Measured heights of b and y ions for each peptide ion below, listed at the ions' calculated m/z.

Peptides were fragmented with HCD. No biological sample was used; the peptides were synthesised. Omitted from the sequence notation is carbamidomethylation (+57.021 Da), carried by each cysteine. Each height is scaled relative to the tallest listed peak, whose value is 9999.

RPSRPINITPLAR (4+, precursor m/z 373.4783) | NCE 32
175.119 ... 1391 = y1, 228.650 ... 793 = y4++, 246.156 ... 932 = y2,
249.151 ... 181 = b4++, 254.161 ... 90 = b2, 345.873 ... 312 = b9+++,
354.219 ... 832 = b6++, 359.240 ... 1379 = y3, 411.241 ... 9999 = b7++,
456.293 ... 7753 = y4, 467.783 ... 1883 = b8++, 497.294 ... 142 = b4,
518.307 ... 505 = b9++, 557.341 ... 198 = y5, 821.474 ... 172 = b7

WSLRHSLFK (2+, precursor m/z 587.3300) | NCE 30
147.113 ... 7172 = y1, 274.119 ... 710 = b2, 294.181 ... 9726 = y2,
340.685 ... 269 = b5++, 384.201 ... 3152 = b6++, 407.265 ... 1400 = y3,
440.743 ... 6469 = b7++, 450.774 ... 719 = y7++, 494.290 ... 3881 = y8++,
494.297 ... 3881 = y4, 514.277 ... 4492 = b8++, 543.304 ... 2126 = b4,
631.356 ... 891 = y5, 680.363 ... 1484 = b5, 767.395 ... 2744 = b6,
787.457 ... 812 = y6, 880.479 ... 9999 = b7, 900.541 ... 1407 = y7,
987.573 ... 2496 = y8, 1027.547 ... 6982 = b8

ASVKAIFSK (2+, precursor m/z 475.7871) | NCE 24
147.113 ... 4096 = y1, 159.076 ... 2447 = b2, 234.145 ... 4772 = y2,
258.145 ... 333 = b3, 347.218 ... 1775 = y6++, 359.218 ... 173 = b7++,
381.213 ... 3142 = y3, 386.240 ... 794 = b4, 396.753 ... 9545 = y7++,
402.734 ... 322 = b8++, 440.269 ... 9999 = y8++, 457.277 ... 2170 = b5,
494.297 ... 2478 = y4, 565.334 ... 9867 = y5, 570.361 ... 3398 = b6,
693.429 ... 9638 = y6, 717.429 ... 3764 = b7, 792.498 ... 3418 = y7,
804.461 ... 3091 = b8, 879.530 ... 584 = y8

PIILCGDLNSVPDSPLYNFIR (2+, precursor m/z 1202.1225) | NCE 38
175.119 ... 1864 = y1, 211.144 ... 9999 = b2, 288.203 ... 384 = y2,
324.228 ... 4585 = b3, 435.271 ... 574 = y3, 437.312 ... 1254 = b4,
549.314 ... 655 = y4, 712.378 ... 337 = y5, 769.391 ... 616 = b7,
922.515 ... 1077 = y7, 1009.547 ... 6435 = y8, 1221.626 ... 3601 = y10,
1320.695 ... 445 = y11

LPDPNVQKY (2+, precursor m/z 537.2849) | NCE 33
182.081 ... 1155 = y1, 211.144 ... 881 = b2, 310.176 ... 2695 = y2,
326.171 ... 1640 = b3, 326.177 ... 1640 = y5++, 374.703 ... 2807 = y6++,
423.224 ... 124 = b4, 432.217 ... 327 = y7++, 438.235 ... 1153 = y3,
480.743 ... 6152 = y8++, 537.267 ... 2184 = b5, 636.335 ... 1385 = b6,
748.399 ... 9999 = y6, 764.394 ... 1188 = b7, 863.426 ... 2359 = y7,
892.489 ... 238 = b8, 960.479 ... 1996 = y8